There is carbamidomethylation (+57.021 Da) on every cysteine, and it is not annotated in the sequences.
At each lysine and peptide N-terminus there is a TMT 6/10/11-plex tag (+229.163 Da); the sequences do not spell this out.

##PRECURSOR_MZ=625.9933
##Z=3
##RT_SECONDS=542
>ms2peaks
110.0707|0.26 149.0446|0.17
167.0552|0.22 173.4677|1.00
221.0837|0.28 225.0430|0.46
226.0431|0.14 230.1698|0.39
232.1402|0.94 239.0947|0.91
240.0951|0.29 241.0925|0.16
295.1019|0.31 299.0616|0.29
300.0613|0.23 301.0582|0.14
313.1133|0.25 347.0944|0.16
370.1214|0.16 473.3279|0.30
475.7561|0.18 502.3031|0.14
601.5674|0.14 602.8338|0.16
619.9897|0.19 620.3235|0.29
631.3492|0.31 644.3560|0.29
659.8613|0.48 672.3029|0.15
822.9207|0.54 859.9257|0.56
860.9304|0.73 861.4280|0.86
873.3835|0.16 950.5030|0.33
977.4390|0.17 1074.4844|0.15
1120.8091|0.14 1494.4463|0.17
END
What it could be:
1. KAGSGGSGGSGGPGGN(deam)GR: likely, 75%
Measured neutral mass: 1874.958 Da
Matched peaks: 230.1698: tag ion; 232.1402: y2; 502.3031: b7++; 602.8338: b10++; 619.9897: p-H2O+++; 620.3235: p-NH3+++; 631.3492: b11++; 659.8613: b12++; 672.3029: y8; 822.9207: b16++; 873.3835: y11

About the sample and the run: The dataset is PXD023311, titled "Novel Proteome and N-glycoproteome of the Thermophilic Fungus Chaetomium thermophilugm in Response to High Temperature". Source species: Thermochaetoides thermophila. Proteolysis was carried out with trypsin. Run on Q Exactive Plus, fragmented with HCD.